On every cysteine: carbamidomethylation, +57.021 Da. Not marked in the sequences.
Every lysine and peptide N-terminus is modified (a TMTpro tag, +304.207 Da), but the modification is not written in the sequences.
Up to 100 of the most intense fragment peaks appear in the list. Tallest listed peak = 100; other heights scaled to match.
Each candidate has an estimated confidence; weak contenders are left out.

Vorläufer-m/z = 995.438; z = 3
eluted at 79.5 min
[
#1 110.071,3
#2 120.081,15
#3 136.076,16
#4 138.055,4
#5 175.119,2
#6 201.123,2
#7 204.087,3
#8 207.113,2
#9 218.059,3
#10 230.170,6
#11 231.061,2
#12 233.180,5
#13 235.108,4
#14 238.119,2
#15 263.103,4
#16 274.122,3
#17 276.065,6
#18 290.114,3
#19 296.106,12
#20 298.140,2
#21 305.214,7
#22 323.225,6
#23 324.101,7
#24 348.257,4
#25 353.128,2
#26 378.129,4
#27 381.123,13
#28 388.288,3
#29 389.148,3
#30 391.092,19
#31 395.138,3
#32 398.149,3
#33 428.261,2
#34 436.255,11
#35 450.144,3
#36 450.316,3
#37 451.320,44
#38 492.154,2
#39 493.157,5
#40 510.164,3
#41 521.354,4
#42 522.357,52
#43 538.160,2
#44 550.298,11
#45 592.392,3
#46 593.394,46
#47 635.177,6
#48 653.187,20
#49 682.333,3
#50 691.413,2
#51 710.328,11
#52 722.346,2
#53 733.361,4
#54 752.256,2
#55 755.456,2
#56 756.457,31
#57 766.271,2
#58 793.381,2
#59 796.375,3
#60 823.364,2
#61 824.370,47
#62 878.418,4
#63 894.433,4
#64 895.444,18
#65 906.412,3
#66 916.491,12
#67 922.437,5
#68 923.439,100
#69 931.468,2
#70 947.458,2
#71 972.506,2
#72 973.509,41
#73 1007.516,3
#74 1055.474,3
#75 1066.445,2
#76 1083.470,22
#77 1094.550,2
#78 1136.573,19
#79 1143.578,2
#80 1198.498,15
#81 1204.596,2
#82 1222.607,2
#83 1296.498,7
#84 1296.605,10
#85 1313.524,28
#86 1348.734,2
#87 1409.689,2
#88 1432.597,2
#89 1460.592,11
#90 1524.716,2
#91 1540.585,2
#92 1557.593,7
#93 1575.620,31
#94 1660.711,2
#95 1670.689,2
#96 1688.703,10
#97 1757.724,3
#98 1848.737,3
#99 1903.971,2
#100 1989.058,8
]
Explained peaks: 451.320 (y_1 +K), 522.357 (y_2 +A), 593.394 (y_3 +A), 756.457 (y_4 +Y), 916.491 (y_5 +C), 973.509 (y_6 +G), 1136.573 (y_7 +Y), 1296.605 (y_8 +C), 1409.689 (y_9 +L), 1524.716 (y_10 +D), 436.255 (b_1 +M), 550.298 (b_2 +N), 710.328 (b_3 +C), 824.370 (b_4 +N), 923.439 (b_5 +V), 1083.470 (b_6 +C), 1198.498 (b_7 +D), 1313.524 (b_8 +D), 1460.592 (b_9 +F), 1575.620 (b_10 +D), 1688.703 (b_11 +L), 1848.737 (b_12 +C), 906.412 (b_5-NH3), 1066.445 (b_6-NH3), 1296.498 (b_8-NH3), 1670.689 (b_11-H2O), 682.333 (a_3), 796.375 (a_4), 895.444 (a_5), 1055.474 (a_6), 1432.597 (a_9), 1660.711 (a_11), 207.113 (int. YA-CO), 218.059 (int. GC), 231.061 (int. DD), 235.108 (int. YA), 263.103 (int. DF), 274.122 (int. LC), 276.065 (int. CD), 296.106 (int. CY-CO), 324.101 (int. CY), 378.129 (int. DDF), 381.123 (int. CYG), 389.148 (int. DLC), 391.092 (int. CDD), 395.138 (int. CYA), 493.157 (int. DDFD), 538.160 (int. CDDF), 120.081 (imm. F), 136.076 (imm. Y), 305.214 (tag ion)
Proposed peptides:
- MNCNVCDDFDLCYGCYAAK 99%
PTMs: only the fixed ones
Elemental formula: C113[13C]14H192N28[15N]4O40S5
Calculated monoisotopic mass: 2983.2928 Da
Backbone bonds with an ion: 18 of 18

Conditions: Taxonomy: Rattus norvegicus. Sample conditions: material: hippocampus; time: aged (70 weeks old at start); tmt mix: ethanol gavage and water gavage rats; fraction: 22. Proteins were digested with trypsin. Instrument = Q Exactive HF.